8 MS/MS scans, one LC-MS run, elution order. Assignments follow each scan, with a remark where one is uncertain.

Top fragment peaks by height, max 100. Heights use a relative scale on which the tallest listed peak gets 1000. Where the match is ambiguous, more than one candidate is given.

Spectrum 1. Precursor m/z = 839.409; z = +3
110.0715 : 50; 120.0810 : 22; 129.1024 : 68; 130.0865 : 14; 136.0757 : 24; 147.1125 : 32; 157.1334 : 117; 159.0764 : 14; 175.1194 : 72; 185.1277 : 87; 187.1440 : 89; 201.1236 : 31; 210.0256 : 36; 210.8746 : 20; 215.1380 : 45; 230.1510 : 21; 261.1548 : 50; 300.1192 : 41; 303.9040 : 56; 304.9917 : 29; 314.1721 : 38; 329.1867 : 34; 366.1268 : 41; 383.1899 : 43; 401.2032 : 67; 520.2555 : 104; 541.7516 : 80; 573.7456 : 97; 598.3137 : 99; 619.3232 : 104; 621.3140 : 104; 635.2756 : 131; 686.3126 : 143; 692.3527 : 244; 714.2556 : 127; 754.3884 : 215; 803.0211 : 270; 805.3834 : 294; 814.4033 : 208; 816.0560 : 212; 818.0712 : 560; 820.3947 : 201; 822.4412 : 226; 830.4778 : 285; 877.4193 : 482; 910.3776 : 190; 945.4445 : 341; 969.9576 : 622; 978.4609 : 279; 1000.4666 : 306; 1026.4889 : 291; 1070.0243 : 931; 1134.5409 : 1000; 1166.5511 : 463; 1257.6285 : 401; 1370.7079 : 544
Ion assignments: y1 at 175.1194, y4 at 520.2555, y5 at 635.2756, y9^2 at 573.7456, y19^2 at 1166.5511, b2 at 185.1277, b3 at 314.1721, b4 at 401.2032, b11 at 1257.6285, b12 at 1370.7079, b13^2 at 754.3884, y7-CH4SO at 814.4033, y8-CH4SO at 945.4445, y9-CH4SO^2 at 541.7516, y11-NH3^2 at 686.3126, y19-CH4SO^2 at 1134.5409, b4-H2O at 383.1899, a2 at 157.1334, prec-CH4SO^3 at 818.0712, immonium H at 110.0715
Best match: AIESITLDREEIHMKDDM(+15.99)TPR
P(correct): 0.90

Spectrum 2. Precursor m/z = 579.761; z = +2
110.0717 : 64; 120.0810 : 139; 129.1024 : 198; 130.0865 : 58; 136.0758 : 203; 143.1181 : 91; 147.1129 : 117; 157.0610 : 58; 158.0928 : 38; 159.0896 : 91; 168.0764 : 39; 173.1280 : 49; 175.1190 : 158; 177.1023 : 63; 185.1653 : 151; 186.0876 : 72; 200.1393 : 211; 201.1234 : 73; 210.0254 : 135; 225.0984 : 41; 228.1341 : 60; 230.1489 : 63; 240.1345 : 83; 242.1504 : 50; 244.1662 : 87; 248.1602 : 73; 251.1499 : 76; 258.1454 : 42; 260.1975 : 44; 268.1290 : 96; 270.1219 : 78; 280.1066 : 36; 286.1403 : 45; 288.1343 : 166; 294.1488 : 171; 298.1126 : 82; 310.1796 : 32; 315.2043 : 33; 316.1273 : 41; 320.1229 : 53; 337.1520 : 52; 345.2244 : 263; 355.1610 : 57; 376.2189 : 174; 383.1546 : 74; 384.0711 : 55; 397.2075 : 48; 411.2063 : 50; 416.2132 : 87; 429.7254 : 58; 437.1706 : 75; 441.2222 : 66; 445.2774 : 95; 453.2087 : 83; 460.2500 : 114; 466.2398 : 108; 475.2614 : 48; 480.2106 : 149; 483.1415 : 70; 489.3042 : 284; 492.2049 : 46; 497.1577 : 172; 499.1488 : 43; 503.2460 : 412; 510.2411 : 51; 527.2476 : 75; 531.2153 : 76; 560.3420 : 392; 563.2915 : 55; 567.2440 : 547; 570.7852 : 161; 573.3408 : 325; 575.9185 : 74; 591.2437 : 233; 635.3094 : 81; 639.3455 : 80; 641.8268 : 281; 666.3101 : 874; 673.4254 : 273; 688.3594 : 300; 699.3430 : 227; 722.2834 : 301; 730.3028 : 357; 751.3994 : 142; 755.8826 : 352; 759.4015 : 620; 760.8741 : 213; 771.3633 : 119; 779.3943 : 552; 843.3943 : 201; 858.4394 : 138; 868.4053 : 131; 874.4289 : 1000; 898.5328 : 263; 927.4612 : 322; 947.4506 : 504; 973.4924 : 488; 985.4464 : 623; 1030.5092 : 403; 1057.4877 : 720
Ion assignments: y1 at 147.1129, y2 at 294.1488, y4 at 480.2106, y5 at 567.2440, y6 at 730.3028, y7 at 843.3943, b2 at 316.1273, y1-H2O at 129.1024, y1-NH3 at 130.0865, y2-CH4SO at 230.1489, y4-CH4SO at 416.2132, y5-CH4SO at 503.2460, y6-CH4SO at 666.3101, y7-CH4SO at 779.3943, b3-H2O at 411.2063, a2 at 288.1343, immonium Y at 136.0758, immonium W at 159.0896
Best match: EWLYSGEM(+15.99)K
P(correct): 0.90

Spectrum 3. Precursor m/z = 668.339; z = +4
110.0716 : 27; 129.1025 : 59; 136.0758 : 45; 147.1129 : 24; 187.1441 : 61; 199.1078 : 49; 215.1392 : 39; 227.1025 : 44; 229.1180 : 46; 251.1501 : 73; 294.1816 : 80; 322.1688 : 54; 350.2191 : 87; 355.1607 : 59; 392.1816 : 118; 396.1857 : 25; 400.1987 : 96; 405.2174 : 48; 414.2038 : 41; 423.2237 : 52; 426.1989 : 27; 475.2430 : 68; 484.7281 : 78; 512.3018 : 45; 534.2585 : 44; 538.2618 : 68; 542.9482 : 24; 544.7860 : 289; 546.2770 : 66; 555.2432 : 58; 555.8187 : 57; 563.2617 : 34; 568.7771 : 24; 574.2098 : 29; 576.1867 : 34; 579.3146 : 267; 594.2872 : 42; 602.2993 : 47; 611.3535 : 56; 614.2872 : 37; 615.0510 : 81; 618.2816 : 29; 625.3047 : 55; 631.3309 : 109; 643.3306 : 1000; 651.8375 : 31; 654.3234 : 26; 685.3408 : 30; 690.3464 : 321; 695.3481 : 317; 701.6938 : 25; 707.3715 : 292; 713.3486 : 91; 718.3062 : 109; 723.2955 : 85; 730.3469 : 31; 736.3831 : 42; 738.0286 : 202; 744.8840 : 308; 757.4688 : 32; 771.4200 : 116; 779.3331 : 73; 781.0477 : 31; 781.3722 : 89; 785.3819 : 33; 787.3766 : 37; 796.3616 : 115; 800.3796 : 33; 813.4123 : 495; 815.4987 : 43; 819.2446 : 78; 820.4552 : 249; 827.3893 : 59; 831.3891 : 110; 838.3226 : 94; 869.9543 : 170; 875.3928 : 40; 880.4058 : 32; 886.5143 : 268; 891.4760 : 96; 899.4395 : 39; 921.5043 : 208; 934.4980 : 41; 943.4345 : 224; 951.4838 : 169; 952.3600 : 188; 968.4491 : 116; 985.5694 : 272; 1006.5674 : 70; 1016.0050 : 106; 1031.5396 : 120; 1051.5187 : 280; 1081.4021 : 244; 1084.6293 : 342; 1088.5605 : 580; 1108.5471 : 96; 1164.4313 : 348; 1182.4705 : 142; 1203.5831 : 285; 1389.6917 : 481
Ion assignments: y3 at 475.2430, y4 at 546.2770, y5 at 643.3306, y5^2 at 322.1688, y6 at 771.4200, y7 at 934.4980, y8 at 1031.5396, y9 at 1088.5605, y9^2 at 544.7860, y10 at 1203.5831, y10^2 at 602.2993, y11^2 at 651.8375, y12 at 1389.6917, y12^2 at 695.3481, y13^2 at 744.8840, y14^2 at 813.4123, y15^2 at 869.9543, y16^2 at 951.4838, y17^2 at 1016.0050, y18^2 at 1051.5187, b2 at 215.1392, b3-H2O at 294.1816, b4-H2O at 423.2237, a2 at 187.1441, int(TP) at 199.1078, int(PE) at 227.1025, int(IH) at 251.1501, int(IHV) at 350.2191, int(PEQ) at 355.1607, int(PEQA) at 426.1989, int(PEQAE) at 555.2432, int(PEQAEY) at 718.3062, immonium H at 110.0716, immonium Y at 136.0758
Best match: LTPEQAEYIHVSVDGPYKPAHYR
P(correct): 0.99
Probably mixed in: YVHYC(+57.02)DNETIQGVEFK (3+), giving y1 at 147.1129, b3 at 400.1987, b4 at 563.2617, y5 at 579.3146, y6 at 707.3715, b5 at 723.2955, y7 at 820.4552, b6 at 838.3226, y8 at 921.5043, b7 at 952.3600, b8 at 1081.4021

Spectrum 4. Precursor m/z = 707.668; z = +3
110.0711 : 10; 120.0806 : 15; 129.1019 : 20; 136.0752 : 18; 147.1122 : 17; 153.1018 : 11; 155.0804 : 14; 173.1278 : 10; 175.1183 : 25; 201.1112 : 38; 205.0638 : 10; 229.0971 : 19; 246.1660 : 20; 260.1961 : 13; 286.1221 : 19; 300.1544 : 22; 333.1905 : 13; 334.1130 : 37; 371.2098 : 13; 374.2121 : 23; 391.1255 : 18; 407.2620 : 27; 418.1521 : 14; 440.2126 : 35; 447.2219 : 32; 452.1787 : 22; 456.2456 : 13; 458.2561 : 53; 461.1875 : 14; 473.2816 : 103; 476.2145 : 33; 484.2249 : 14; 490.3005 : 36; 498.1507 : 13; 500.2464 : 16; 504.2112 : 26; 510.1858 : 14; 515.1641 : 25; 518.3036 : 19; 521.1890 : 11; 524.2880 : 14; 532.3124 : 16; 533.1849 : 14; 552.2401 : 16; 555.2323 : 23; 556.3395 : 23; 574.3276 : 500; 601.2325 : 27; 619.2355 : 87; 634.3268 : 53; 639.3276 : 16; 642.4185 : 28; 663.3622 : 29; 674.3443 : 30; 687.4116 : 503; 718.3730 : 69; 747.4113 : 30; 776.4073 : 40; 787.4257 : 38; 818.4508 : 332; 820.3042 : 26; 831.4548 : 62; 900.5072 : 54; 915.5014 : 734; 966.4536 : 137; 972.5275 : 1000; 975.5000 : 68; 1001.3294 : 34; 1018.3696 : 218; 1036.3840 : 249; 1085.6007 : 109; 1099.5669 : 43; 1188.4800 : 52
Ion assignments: y1 at 175.1183, y3 at 374.2121, y4 at 473.2816, y5 at 574.3276, y6 at 687.4116, y7 at 818.4508, y8 at 915.5014, y8^2 at 458.2561, y9 at 972.5275, y10 at 1085.6007, b2 at 205.0638, b4 at 391.1255, b5 at 504.2112, b6 at 619.2355, b8 at 820.3042, b10 at 1036.3840, b5-CH4SO at 440.2126, b6-H2O at 601.2325, b10-H2O at 1018.3696, b12-H2O at 1188.4800, a5 at 476.2145, int(GP) at 155.0804, int(PM) at 229.0971, int(GPM) at 286.1221, int(EGL) at 300.1544, int(DSNT) at 418.1521
Best match: M(+15.99)GEGLDSNTDIGPMITVQAR
P(correct): 0.99

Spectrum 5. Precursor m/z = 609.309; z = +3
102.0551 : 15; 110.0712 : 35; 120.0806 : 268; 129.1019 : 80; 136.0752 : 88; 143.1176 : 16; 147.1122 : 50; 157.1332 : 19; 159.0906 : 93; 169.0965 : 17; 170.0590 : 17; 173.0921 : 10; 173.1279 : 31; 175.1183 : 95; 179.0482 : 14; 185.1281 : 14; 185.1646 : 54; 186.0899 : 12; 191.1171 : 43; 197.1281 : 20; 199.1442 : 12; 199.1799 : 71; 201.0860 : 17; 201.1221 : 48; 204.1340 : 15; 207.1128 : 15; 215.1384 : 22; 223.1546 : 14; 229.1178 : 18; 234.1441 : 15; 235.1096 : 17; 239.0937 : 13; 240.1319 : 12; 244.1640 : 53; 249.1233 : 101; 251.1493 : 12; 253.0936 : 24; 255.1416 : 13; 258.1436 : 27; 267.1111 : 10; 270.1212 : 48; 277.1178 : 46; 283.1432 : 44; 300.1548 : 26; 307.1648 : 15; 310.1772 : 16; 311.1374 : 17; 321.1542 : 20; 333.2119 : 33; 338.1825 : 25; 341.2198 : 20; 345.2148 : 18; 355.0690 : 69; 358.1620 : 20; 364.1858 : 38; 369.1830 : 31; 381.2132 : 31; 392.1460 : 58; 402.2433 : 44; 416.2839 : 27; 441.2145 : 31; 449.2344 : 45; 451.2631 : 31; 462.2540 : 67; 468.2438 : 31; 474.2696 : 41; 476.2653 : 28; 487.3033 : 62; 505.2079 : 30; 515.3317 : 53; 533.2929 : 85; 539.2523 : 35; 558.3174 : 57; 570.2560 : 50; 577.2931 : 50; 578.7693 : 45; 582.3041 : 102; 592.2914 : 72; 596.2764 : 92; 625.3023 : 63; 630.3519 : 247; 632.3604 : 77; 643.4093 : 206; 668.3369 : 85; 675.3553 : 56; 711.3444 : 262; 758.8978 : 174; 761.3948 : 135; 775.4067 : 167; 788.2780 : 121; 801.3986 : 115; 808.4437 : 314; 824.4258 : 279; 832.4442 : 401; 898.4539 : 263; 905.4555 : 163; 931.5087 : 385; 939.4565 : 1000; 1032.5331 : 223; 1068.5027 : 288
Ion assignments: none
Best match: unassigned
Part of the spectrum fits: WTVAEVAESVK (2+), giving y1 at 147.1122, y3 at 333.2119, y4 at 462.2540, y5 at 533.2929, y6 at 632.3604, y8 at 832.4442, y9 at 931.5087

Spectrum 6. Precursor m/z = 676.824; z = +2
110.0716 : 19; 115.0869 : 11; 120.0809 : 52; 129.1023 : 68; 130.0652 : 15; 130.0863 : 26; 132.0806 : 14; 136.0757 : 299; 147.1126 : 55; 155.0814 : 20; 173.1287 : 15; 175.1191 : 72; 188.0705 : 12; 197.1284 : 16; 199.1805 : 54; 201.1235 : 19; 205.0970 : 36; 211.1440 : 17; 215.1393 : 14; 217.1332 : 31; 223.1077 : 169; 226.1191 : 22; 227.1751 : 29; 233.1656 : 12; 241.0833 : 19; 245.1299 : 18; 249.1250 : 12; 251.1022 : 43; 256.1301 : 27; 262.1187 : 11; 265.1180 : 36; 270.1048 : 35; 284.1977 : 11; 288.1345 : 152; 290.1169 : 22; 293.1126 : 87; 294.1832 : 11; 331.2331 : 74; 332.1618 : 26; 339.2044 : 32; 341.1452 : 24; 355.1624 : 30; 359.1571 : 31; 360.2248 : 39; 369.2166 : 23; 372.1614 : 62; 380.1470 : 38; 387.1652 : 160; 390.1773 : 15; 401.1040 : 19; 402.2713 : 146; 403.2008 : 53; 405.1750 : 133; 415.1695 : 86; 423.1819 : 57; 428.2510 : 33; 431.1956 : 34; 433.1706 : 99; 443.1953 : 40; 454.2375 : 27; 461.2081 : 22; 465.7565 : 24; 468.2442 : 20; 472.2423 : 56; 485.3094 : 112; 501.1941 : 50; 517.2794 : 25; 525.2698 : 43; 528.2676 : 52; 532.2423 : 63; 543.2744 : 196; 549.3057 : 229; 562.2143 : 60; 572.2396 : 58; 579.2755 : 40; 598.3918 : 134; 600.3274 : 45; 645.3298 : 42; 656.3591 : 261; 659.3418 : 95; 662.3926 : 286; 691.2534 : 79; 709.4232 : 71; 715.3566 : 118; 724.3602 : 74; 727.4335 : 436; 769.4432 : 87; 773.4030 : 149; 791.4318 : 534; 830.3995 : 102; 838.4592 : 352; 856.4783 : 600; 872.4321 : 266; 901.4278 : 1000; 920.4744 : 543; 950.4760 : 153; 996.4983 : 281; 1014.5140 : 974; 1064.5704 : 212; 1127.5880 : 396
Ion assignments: y1 at 147.1126, y3 at 331.2331, y4 at 402.2713, y5 at 549.3057, y6 at 662.3926, y7 at 791.4318, y8 at 920.4744, b3 at 270.1048, b4 at 433.1706, b5 at 562.2143, b6 at 691.2534, y1-H2O at 129.1023, y1-NH3 at 130.0863, y5-CH4SO at 485.3094, y6-CH4SO at 598.3918, y7-CH4SO at 727.4335, y8-CH4SO at 856.4783, a2 at 155.0814, a4 at 405.1750, int(M(+15.99)AA) at 290.1169, int(IM(+15.99)A) at 332.1618, int(SYE) at 380.1470, int(IM(+15.99)AA) at 403.2008, int(EIM(+15.99)A) at 461.2081, immonium Y at 136.0757
Best match: (-17.03)-QASYEEIM(+15.99)AALK
P(correct): 0.99

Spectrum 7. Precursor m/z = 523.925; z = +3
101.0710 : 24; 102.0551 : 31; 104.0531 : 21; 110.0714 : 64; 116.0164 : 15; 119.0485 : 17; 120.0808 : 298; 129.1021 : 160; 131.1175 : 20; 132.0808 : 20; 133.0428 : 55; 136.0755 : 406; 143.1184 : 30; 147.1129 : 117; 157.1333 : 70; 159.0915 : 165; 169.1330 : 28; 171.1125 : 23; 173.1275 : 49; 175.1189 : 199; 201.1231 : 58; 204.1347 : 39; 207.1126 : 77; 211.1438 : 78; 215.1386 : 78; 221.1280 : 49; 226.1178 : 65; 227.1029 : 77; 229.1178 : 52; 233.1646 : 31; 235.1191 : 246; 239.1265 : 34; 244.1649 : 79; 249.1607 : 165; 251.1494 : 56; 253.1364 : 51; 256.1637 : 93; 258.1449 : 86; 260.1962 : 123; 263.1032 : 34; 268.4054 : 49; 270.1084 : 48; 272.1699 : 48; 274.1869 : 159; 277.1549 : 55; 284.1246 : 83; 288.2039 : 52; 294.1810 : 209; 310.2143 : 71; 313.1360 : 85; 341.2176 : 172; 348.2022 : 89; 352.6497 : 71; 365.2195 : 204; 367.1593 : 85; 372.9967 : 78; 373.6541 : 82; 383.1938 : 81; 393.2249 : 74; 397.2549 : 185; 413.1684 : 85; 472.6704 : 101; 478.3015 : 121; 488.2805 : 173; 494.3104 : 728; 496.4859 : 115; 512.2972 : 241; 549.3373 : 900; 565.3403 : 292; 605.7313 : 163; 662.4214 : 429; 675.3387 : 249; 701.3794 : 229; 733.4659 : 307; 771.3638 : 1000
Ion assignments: y1 at 147.1129, y2 at 294.1810, y3 at 365.2195, y4 at 478.3015, y5 at 549.3373, y6 at 662.4214, y7 at 733.4659, y1-H2O at 129.1021, y2-NH3 at 277.1549, int(AIA) at 256.1637, int(PDA) at 284.1246, immonium E at 102.0551, immonium F at 120.0808, immonium C(cam) at 133.0428, immonium Y at 136.0755
Best match: YPDATEC(+57.02)AIAIAFK
P(correct): 0.99

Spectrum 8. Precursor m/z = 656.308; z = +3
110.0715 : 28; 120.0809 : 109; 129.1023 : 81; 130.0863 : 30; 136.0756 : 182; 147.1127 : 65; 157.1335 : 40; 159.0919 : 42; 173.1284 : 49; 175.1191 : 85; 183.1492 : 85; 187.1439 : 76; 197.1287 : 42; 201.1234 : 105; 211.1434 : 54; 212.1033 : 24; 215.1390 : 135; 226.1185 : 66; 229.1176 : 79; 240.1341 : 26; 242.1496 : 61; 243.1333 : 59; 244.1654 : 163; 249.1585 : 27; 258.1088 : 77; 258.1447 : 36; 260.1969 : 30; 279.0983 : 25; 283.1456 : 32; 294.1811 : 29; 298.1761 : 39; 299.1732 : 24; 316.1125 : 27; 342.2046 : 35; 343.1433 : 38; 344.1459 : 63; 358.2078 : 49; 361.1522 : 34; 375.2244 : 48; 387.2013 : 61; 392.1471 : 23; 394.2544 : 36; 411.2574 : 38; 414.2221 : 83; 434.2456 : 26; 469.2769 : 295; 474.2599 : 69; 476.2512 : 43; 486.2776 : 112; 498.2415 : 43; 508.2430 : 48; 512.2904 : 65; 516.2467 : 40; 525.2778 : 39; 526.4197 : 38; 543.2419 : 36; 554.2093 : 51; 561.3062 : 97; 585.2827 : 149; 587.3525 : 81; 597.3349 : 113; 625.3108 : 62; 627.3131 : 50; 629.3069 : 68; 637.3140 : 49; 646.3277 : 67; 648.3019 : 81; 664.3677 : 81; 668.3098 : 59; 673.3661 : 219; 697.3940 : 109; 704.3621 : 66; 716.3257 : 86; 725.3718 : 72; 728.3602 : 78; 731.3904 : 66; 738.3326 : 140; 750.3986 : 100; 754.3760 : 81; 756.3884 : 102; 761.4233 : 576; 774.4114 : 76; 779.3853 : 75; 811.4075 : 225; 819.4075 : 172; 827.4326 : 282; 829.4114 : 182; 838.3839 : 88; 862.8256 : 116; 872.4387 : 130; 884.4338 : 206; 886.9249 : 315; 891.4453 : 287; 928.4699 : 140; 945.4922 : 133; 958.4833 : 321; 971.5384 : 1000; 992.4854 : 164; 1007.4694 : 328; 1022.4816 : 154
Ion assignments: y1 at 147.1127, y2 at 244.1654, y4 at 469.2769, y6 at 673.3661, y8 at 891.4453, y9 at 1022.4816, b3 at 258.1088, b6 at 585.2827, y1-H2O at 129.1023, y1-NH3 at 130.0863, y9-CH4SO at 958.4833, immonium F at 120.0809
Best match: AADLDVC(+57.02)TVMAM(+15.99)GFPQPK
P(correct): 0.90

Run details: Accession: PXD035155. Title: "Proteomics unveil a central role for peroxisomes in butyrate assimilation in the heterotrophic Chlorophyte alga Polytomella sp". Sample species: Polytomella sp. SAG 198.80. Sample details: strain: SAG 198.80; material: cells; medium: HBP medium with butyrate (1 gC/L); time: exponential growth phase. Cleavage enzyme: trypsin. The instrument used was Q Exactive HF.